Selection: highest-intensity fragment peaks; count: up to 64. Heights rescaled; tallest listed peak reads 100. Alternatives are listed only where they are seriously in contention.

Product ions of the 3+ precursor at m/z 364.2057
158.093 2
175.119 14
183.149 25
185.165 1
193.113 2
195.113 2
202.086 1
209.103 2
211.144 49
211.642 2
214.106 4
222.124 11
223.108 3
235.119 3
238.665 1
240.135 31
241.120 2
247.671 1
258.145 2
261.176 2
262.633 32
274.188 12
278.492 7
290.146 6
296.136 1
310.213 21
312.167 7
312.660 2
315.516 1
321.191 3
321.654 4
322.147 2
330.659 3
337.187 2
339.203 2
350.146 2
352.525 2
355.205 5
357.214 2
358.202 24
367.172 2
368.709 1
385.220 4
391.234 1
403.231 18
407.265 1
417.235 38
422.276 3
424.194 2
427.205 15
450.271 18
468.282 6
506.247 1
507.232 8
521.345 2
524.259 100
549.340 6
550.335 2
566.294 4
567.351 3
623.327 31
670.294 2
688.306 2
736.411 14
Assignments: 175.119 (y1), 290.146 (y2), 427.205 (y3), 214.106 (y3++), 524.259 (y4), 262.633 (y4++), 623.327 (y5), 312.167 (y5++), 736.411 (y6), 368.709 (y6++), 417.235 (y7++), 278.492 (y7+++), 321.191 (y8+++), 258.145 (b2), 468.282 (b4), 567.351 (b5), 158.093 (y1-NH3), 506.247 (y4-H2O), 507.232 (y4-NH3), 240.135 (b2-H2O), 241.120 (b2-NH3), 337.187 (b3-H2O), 450.271 (b4-H2O), 549.340 (b5-H2O), 358.202 (precursor-H2O+++), 183.149 (PL-CO internal), 211.144 (PL internal), 235.119 (PH internal), 310.213 (PLV internal), 350.146 (PHD internal), 407.265 (PLVP internal)
Putative peptide: EKPLVPHDR, 0.99
Molecular formula: C48H79N15O14; Protein's organism: Toxoplasma gondii

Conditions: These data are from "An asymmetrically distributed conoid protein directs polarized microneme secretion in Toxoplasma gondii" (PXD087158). Biological source: Toxoplasma gondii ME49. Sample conditions: extract: streptavidin enrichment of biotinylated proteins, in-gel tryptic digest. The protease used was trypsin.